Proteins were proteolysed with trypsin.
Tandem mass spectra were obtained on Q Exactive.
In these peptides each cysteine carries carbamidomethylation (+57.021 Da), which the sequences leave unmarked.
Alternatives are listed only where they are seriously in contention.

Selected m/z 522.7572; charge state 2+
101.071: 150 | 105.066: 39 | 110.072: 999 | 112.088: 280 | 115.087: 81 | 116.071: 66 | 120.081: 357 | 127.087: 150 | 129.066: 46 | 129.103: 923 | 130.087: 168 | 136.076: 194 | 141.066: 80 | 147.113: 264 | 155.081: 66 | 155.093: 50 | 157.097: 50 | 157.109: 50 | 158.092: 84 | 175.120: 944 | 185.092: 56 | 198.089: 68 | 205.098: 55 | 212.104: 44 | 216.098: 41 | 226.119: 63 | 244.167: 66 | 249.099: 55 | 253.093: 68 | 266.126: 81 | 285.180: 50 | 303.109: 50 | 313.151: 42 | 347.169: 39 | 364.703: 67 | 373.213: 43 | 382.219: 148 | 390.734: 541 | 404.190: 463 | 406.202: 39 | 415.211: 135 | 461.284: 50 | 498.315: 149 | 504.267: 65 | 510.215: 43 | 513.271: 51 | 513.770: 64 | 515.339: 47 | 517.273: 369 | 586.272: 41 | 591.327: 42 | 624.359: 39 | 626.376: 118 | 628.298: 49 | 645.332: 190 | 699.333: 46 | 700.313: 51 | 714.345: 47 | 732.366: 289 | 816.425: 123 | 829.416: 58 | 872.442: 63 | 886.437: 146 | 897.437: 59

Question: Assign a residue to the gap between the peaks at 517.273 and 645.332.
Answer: Gap of 128.059 observed, consistent with residue mass 128.059 for glutamine (Q).

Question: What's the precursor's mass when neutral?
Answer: That works out to 1043.500 Da: (m/z − 1.00728) × 2.

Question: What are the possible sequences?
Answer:
  GTGPSQIGGDR, very high, 99%

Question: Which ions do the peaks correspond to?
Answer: imm Q (101.071), imm R-NH3 (112.088), b2-H2O (141.066), y1-H2O (157.109), y1-NH3 (158.092), y1 (175.120), b3-H2O (198.089), b3 (216.098), b4 (313.151), y3 (347.169), y4 (404.190), y8-H2O^2 (406.202), y8^2 (415.211), y5 (517.273), y6-NH3 (628.298), y6 (645.332), y7 (732.366), y8 (829.416), y9 (886.437)

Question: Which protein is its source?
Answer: Small nucleolar ribonucleoprotein complex subunit (NCU03018, Q7SGZ8), residues 480 to 490.

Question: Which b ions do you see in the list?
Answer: b3 and b4.

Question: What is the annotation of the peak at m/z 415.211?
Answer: At m/z 415.211: y8^2, corresponding to the last 8 residues (PSQIGGDR), charge 2+.